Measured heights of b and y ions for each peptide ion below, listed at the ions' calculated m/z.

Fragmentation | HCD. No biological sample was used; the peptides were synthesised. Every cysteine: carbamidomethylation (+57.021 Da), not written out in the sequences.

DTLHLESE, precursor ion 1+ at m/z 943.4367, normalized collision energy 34
828.410, 0.01 y7+
796.384, 0.04 b7+
727.362, 0.02 y6+
709.352, 0.20 b6+
614.278, 0.21 y5+
580.309, 0.32 b5+
477.219, 0.01 y4+
467.225, 1.00 b4+
364.135, 0.01 y3+
330.166, 0.02 b3+
235.092, 0.05 y2+
217.082, 0.04 b2+
148.060, 0.01 y1+

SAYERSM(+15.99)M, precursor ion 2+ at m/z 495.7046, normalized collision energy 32
903.370, 0.09 y7+
841.351, 0.05 b7+
832.333, 1.00 y6+
694.315, 0.07 b6+
669.269, 0.66 y5+
607.283, 0.06 b5+
540.227, 0.23 y4+
416.670, 0.08 y6++
384.126, 0.02 y3+
347.661, 0.01 b6++
322.140, 0.03 b3+
297.094, 0.03 y2+
159.076, 0.44 b2+
150.058, 0.11 y1+

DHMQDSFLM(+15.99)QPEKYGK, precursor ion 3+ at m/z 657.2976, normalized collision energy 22
1249.498, 0.06 b10+
1121.439, 0.07 b9+
996.482, 0.07 y8+
974.404, 0.09 b8+
912.390, 0.08 b15++
883.879, 0.09 b14++
861.320, 0.12 b7+
859.400, 1.00 y14++
849.446, 0.09 y7+
802.348, 0.02 b13++
793.880, 0.30 y13++
738.300, 0.02 b12++
729.850, 0.12 y12++
721.388, 0.35 y6+
714.251, 0.04 b6+
672.337, 0.20 y11++
628.821, 0.05 y10++
627.219, 0.12 b5+
625.252, 0.07 b10++
624.335, 0.01 y5+
561.223, 0.14 b9++
555.287, 0.06 y9++
512.192, 0.05 b4+
498.745, 0.08 y8++
495.293, 0.05 y4+
487.705, 0.07 b8++
384.134, 0.19 b3+
367.198, 0.06 y3+
361.198, 0.06 y6++
253.093, 0.65 b2+
204.134, 0.07 y2+
147.113, 0.02 y1+

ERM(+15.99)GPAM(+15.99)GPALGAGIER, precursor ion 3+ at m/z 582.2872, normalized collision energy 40
1030.444, 0.02 b10+
940.521, 0.16 y10+
883.500, 0.14 y9+
862.355, 0.15 b8+
805.333, 0.03 b7+
786.447, 0.22 y8+
715.410, 0.39 y7+
658.298, 0.18 b6+
602.326, 1.00 y6+
587.261, 0.01 b5+
545.304, 0.17 y5+
515.726, 0.01 b10++
490.208, 0.08 b4+
480.207, 0.02 b9++
474.267, 0.19 y4+
442.253, 0.02 y9++
433.186, 0.02 b3+
431.681, 0.06 b8++
417.246, 0.03 y3+
403.170, 0.03 b7++
329.652, 0.04 b6++
304.162, 0.05 y2+
294.134, 0.03 b5++
286.151, 0.04 b2+
273.156, 0.01 y5++
245.608, 0.01 b4++
175.119, 0.31 y1+

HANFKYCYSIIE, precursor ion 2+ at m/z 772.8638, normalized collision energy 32
1284.583, 0.43 b10+
1171.499, 0.55 b9+
1084.467, 0.25 b8+
921.404, 0.24 b7+
642.795, 0.66 b10++
598.310, 0.31 b5+
586.253, 0.59 b9++
470.215, 0.52 b4+
323.146, 0.14 b3+
261.145, 0.81 y2+
209.103, 1.00 b2+
148.060, 0.54 y1+

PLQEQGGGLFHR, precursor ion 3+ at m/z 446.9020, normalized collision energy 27
871.453, 0.09 y8+
767.368, 0.22 b8+
743.395, 0.43 y7+
686.373, 0.22 y6+
629.352, 0.23 y5+
621.323, 0.94 y11++
596.304, 0.16 b5+
572.330, 0.16 y4+
564.781, 0.55 y10++
500.752, 0.19 y9++
468.245, 0.43 b4+
459.246, 1.00 y3+
436.230, 0.20 y8++
372.201, 0.34 y7++
343.690, 0.22 y6++
339.203, 0.27 b3+
315.180, 0.16 y5++
312.178, 0.71 y2+
230.127, 0.29 y3++
211.144, 0.59 b2+
175.119, 0.69 y1+

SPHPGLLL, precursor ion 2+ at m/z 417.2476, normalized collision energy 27
746.456, 0.01 y7+
702.393, 0.61 b7+
649.403, 0.01 y6+
589.309, 1.00 b6+
512.344, 0.03 y5+
476.225, 0.07 b5+
419.204, 0.01 b4+
351.700, 0.03 b7++
322.151, 0.25 b3+
295.158, 0.02 b6++
245.186, 0.17 y2+
238.616, 0.01 b5++
185.092, 0.02 b2+
132.102, 0.76 y1+

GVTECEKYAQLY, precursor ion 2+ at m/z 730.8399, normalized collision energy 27
1304.583, 0.12 y10+
1279.599, 0.11 b11+
1203.535, 0.13 y9+
1166.515, 1.00 b10+
1074.492, 0.32 y8+
1038.456, 0.49 b9+
967.419, 0.29 b8+
914.462, 0.13 y7+
804.356, 0.11 b7+
785.419, 0.15 y6+
676.261, 0.11 b6+
657.324, 0.02 y5+
652.795, 0.02 y10++
640.303, 0.10 b11++
583.761, 0.20 b10++
547.218, 0.08 b5+
519.732, 0.17 b9++
484.213, 0.03 b8++
423.224, 0.06 y3+
387.187, 0.09 b4+
295.165, 0.95 y2+
258.145, 0.21 b3+
182.081, 0.56 y1+
157.097, 0.24 b2+

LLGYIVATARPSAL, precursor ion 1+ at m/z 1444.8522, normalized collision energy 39
1331.768, 0.19 y13+
614.362, 0.12 y6+
560.344, 0.16 b5+
543.325, 0.10 y5+
447.260, 1.00 b4+
387.224, 0.38 y4+
284.197, 0.98 b3+
227.175, 0.64 b2+